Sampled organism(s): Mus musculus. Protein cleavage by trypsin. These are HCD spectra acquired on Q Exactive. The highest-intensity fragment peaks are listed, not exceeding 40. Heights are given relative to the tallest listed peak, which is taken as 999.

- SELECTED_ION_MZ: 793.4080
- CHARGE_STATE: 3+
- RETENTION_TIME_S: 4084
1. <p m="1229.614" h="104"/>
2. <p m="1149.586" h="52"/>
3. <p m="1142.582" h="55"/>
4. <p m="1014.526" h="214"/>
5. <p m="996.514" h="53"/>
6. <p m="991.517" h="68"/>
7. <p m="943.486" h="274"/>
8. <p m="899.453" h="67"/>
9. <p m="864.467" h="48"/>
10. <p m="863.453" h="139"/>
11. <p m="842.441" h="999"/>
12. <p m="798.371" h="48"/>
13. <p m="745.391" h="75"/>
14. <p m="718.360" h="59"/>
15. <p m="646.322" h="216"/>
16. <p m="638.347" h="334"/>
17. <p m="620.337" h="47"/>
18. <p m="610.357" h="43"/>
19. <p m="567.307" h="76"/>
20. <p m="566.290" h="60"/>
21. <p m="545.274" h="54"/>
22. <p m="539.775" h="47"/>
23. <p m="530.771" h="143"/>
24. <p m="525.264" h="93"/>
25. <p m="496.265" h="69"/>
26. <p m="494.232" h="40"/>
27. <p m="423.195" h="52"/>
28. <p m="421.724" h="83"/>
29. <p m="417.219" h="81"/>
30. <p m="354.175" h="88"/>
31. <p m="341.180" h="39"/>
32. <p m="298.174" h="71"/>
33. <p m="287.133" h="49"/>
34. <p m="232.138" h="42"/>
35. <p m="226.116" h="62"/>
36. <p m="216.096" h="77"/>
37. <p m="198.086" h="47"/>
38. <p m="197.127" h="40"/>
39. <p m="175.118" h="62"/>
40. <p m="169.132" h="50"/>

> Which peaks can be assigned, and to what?
175.118 [y1 +R] | 232.138 [y2 +G] | 417.219 [y4 +GQ] | 545.274 [y5 +Q] | 646.322 [y6 +T] | 745.391 [y7 +V] | 842.441 [y8 +P] | 421.724 [y8^2] | 943.486 [y9 +T] | 1014.526 [y10 +A] | 1142.582 [y11 +Q] | 1229.614 [y12 +S] | 298.174 [b3 +LPS] | 567.307 [b6 +PTA] | 638.347 [b7 +A] | 863.453 [b9 +PQ] | 991.517 [b10 +Q] | 1149.586 [b12 +SA] | 996.514 [y10-H2O] | 620.337 [b7-H2O] | 169.132 [int PV-CO] | 197.127 [int PV] | 198.086 [int QS-H2O] | 216.096 [int QS] | 226.116 [int PQ] | 287.133 [int QSA] | 341.180 [int PTAA] | 354.175 [int PQQ] | 525.264 [int PSPTAA] | 566.290 [int PTAAPQ]

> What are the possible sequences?
LPSPTAAPQQSASQATPVTQGQGR (confidence 99%)

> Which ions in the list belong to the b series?
b3, b6, b7, b9, b10 and b12.

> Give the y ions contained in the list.
y1, y2, y4, y5, y6, y7, y8, y9, y10, y11 and y12.

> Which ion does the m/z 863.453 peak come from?
Peak m/z 863.453 -> b9: the first 9 residues (LPSPTAAPQ), charge 1+.

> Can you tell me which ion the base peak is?
The identity of the m/z 842.441 peak is y8: the last 8 residues (PVTQGQGR), charge 1+.